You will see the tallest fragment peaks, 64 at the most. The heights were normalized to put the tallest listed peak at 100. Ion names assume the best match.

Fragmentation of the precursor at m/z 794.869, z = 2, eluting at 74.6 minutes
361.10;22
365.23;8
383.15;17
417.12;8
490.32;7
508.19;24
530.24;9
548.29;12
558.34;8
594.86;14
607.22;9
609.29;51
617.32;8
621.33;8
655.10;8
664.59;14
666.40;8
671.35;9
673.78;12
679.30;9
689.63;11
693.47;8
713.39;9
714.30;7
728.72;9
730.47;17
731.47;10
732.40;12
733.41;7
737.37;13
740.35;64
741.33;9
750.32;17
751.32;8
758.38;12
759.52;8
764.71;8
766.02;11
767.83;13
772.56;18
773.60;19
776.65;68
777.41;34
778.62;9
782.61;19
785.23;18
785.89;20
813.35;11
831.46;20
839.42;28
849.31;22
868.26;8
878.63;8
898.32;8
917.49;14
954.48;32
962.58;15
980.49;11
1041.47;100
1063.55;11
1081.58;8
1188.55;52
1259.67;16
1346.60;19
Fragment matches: 361.10 [y3]; 383.15 [b4-H2O]; 490.32 [y4-H2O]; 508.19 [y4]; 530.24 [b5-H2O]; 548.29 [b5]; 594.86 [y10(2+)]; 607.22 [a6]; 609.29 [y5]; 617.32 [b6-H2O]; 673.78 [y12(2+)]; 730.47 [y13(2+)]; 732.40 [b7-H2O]; 733.41 [b7-H2O+i]; 740.35 [y6]; 741.33 [y6+i]; 750.32 [b7]; 751.32 [b7+i]; 785.89 [parent-H2O(2+)]; 831.46 [b8-H2O]; 839.42 [y7]; 849.31 [b8]; 954.48 [y8]; 980.49 [b9]; 1041.47 [y9]; 1063.55 [b10-H2O]; 1081.58 [b10]; 1188.55 [y10]; 1259.67 [y11]; 1346.60 [y12]
Sequence: ELSAFSDVMTFGER 99%
Modified residues: none
Chemical formula: C69H105N17O24S
Share of listed intensity explained: 60%
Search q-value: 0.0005

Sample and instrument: Proteolysis was carried out with trypsin. Acquisition: CID on LTQ Orbitrap Velos. Fragments were measured at unit resolution, so match them within 0.5 m/z.